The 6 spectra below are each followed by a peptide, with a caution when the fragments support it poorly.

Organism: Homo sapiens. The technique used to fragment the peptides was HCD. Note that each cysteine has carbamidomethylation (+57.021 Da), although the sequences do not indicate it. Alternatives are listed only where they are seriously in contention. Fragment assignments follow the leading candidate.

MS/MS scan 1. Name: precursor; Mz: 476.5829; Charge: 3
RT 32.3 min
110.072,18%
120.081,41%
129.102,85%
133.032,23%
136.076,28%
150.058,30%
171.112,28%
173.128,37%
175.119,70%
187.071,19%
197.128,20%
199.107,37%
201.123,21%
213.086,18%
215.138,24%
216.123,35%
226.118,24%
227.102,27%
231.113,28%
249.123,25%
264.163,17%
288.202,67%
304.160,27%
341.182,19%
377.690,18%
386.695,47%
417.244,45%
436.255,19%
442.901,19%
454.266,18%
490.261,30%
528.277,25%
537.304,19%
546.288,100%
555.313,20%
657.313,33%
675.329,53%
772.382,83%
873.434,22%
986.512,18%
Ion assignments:
  175.119 y1
  304.160 y2
  417.244 y3
  546.288 y4
  675.329 y5
  772.382 y6
  386.695 y6 2+
  873.434 y7
  986.512 y8
  528.277 y4-H2O
  657.313 y5-H2O
  377.690 y6-H2O 2+
  171.112 int. TP-CO
  197.128 int. LT-H2O
  199.107 int. TP
  215.138 int. LT
  227.102 int. PE
Candidates, best first:
1) (+43.01)-QNRLTPEEIER (confidence 90%)
Mods: carbamylation on the N-terminus; Formula: C58H98N20O22; Precursor mass error: +7.3 ppm; Backbone bonds with an ion: 8 of 10; Taxon: Homo sapiens; Measured neutral mass: 1426.727 Da

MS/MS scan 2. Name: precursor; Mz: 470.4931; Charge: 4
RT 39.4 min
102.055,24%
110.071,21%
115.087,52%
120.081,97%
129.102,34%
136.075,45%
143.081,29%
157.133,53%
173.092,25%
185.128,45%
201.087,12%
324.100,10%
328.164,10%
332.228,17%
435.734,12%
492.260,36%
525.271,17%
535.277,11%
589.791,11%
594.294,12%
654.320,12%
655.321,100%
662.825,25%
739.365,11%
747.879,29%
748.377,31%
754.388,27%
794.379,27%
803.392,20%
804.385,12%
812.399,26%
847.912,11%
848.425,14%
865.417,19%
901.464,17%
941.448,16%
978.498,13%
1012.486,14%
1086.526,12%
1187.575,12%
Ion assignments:
  332.228 y3
  492.260 y4
  655.321 y5
  328.164 y5 2+
  754.388 y6
  901.464 y7
  1086.526 y9
  1187.575 y10
  594.294 y10 2+
  662.825 y11 2+
  747.879 y13 2+
  812.399 y14 2+
  847.912 y15 2+
  185.128 b2
  978.498 b10
  129.102 y1-H2O
  1012.486 y8-NH3
  739.365 y13-NH3 2+
  803.392 y14-H2O 2+
  157.133 a2
  115.087 int. AA-CO
  143.081 int. AA
  173.092 int. AE-CO
  201.087 int. AE
  324.100 int. YC
  102.055 immonium E
  110.071 immonium H
  120.081 immonium F
  136.075 immonium Y
  748.377 y13 2+ iso1
Candidates, best first:
1) IAAEGIHTGQFVYCGKK (confidence 99%)
Mods: only the fixed ones; Formula: C84H131N23O24S; Precursor mass error: -1.3 ppm; Backbone bonds with an ion: 11 of 16; Taxon: Homo sapiens; Measured neutral mass: 1877.943 Da

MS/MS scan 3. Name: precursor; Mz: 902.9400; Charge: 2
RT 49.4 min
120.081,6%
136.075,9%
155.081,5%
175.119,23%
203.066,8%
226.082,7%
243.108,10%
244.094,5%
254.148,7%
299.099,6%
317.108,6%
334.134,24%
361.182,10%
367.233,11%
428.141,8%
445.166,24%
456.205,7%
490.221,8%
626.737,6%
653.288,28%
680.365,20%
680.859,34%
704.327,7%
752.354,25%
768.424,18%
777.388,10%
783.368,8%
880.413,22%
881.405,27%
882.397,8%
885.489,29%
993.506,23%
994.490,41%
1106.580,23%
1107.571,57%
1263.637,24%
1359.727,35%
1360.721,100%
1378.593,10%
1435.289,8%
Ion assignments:
  175.119 y1
  361.182 y3
  490.221 y4
  653.288 y5
  752.354 y6
  881.405 y7
  994.490 y8
  1107.571 y9
  1263.637 y11
  1360.721 y12
  680.859 y12 2+
  203.066 b2
  317.108 b3
  445.166 b4
  299.099 b3-H2O
  428.141 b4-NH3
  155.081 int. PG
  243.108 int. NQ
  254.148 int. PGV
  367.233 int. PGVL
  136.075 immonium Y
Candidates, best first:
1) SDNQPGVLIQ(+0.98)VYEGER (confidence 99%)
Mods: deamidation on Q10; Formula: C77H121N21O29; Precursor mass error: +0.9 ppm; Backbone bonds with an ion: 12 of 15; Measured neutral mass: 1803.865 Da

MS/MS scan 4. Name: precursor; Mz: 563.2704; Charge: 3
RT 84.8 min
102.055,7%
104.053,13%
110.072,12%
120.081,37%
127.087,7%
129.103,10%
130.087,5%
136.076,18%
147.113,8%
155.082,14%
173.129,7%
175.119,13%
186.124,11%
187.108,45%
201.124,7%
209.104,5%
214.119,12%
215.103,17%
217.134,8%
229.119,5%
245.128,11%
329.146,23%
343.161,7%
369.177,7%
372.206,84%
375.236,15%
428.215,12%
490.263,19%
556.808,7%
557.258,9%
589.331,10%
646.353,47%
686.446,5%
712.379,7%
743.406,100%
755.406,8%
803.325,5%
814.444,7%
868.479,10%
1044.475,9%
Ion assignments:
  175.119 y1
  375.236 y3
  490.263 y4
  589.331 y5
  646.353 y6
  743.406 y7
  372.206 y7 2+
  814.444 y8
  215.103 b2
  329.146 b3
  428.215 b4
  557.258 b5
  803.325 b7
  187.108 a2
  127.087 int. PG-CO
  155.082 int. PG
  173.129 int. LS-CO
  186.124 int. VN-CO
  201.124 int. LS
  214.119 int. VN
  229.119 int. VE
  343.161 int. NVE
  369.177 int. PGVD
  102.055 immonium E
  104.053 immonium M
Candidates, best first:
1) DVNVEMDAAPGVDLSR (confidence 99%)
Mods: none; Formula: C69H114N20O27S; Precursor mass error: +0.6 ppm; Backbone bonds with an ion: 12 of 15; Measured neutral mass: 1686.789 Da

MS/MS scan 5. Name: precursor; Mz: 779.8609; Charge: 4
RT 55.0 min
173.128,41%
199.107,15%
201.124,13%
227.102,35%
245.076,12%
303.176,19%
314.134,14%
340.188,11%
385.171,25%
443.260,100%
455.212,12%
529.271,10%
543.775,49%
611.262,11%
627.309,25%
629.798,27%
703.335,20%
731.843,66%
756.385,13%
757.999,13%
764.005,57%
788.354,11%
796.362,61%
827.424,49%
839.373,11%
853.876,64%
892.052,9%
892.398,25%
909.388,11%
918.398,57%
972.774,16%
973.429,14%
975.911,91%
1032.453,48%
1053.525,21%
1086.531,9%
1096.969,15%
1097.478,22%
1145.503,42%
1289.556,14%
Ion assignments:
  303.176 y2
  529.271 y4
  1086.531 y8
  543.775 y8 2+
  629.798 y10 2+
  703.335 y11 2+
  731.843 y12 2+
  796.362 y13 2+
  853.876 y14 2+
  918.398 y15 2+
  975.911 y16 2+
  1032.453 y17 2+
  1096.969 y18 2+
  1145.503 y19 2+
  764.005 y19 3+
  892.052 y23 3+
  201.124 b2
  909.388 y15-H2O 2+
  173.128 a2
  199.107 int. PE-CO
  227.102 int. PE
  245.076 int. DE
  314.134 int. PSE
  340.188 int. PEL
  385.171 int. PSEA
  455.212 int. PELD
  611.262 int. PSEAPE
  1097.478 y18 2+ iso1
Candidates, best first:
1) LSLKPSEAPELDEDEGFGDWSQRPEQR isolated at M+1 (confidence 90%)
Mods: none; Formula: C134H203N37O49; Backbone bonds with an ion: 15 of 26; Taxon: Homo sapiens; Measured neutral mass: 3115.414 Da (M+1 peak)

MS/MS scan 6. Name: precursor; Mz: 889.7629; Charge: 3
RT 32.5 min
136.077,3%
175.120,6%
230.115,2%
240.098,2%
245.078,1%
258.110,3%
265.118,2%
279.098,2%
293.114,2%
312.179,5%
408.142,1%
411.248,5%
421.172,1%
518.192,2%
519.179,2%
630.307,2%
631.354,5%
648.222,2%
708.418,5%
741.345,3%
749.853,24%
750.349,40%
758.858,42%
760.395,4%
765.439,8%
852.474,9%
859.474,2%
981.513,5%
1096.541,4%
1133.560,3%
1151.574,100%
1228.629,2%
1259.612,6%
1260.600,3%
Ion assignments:
  175.120 y1
  312.179 y2
  411.248 y3
  708.418 y6
  765.439 y7
  852.474 y8
  981.513 y9
  1096.541 y10
  1259.612 y11
  630.307 y11 2+
  758.858 y13 2+
  749.853 y13-H2O 2+
  750.349 y13-NH3 2+
  230.115 int. QE-CO
  240.098 int. QE-H2O
  245.078 int. DE
  258.110 int. QE
  265.118 int. EY-CO
  279.098 int. YD
  293.114 int. EY
  408.142 int. EYD
  421.172 int. QEY
  136.077 immonium Y
Candidates, best first:
1) TFQQMWISKQEYDESGPSIVHR isolated at M+1 (confidence 65%)
2) TFQQ(+0.98)MWISKQEYDESGPSIVHR (confidence 10%)
3) TFQ(+0.98)QMWISKQEYDESGPSIVHR (confidence 10%)
4) TFQQMWISKQ(+0.98)EYDESGPSIVHR (confidence 5%)
Measured neutral mass: 2666.267 Da (M+1 peak)